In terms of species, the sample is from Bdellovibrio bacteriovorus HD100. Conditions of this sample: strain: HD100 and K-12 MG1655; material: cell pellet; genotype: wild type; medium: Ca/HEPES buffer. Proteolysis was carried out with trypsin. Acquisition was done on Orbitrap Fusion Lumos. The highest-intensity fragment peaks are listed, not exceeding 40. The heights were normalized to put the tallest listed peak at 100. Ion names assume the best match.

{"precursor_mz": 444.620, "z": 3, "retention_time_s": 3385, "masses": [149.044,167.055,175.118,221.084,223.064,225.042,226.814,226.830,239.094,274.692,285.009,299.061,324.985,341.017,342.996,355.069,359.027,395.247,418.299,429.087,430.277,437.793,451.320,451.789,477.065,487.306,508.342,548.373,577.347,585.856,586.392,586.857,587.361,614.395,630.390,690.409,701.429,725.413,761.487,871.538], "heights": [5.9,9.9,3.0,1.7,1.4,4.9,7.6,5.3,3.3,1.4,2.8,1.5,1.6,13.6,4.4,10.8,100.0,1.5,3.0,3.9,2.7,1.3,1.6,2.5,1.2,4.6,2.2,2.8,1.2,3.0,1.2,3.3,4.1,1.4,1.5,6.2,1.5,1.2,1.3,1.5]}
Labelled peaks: y(1) +R 175.118, y(4) +ALA 430.277, y(6) +SI 630.390, y(7) +A 701.429, y(9) +GL 871.538, b(5) 2+ 395.247, b(6) 2+ +I 451.789, b(7) 2+ +A 487.306, b(3)-NH3 614.395
Likeliest peptide: [TMTpro]-RGLASIALAR
Confidence in the match: very likely, 90%
Modifications: a TMTpro tag on the N-terminus | Monoisotopic mass: 1330.8370 Da | Share of listed intensity explained: 9% | Bond coverage: 7 of 9 | Protein's organism: Bdellovibrio bacteriovorus | Order not shown by the fragments: G2-L3, L8-A9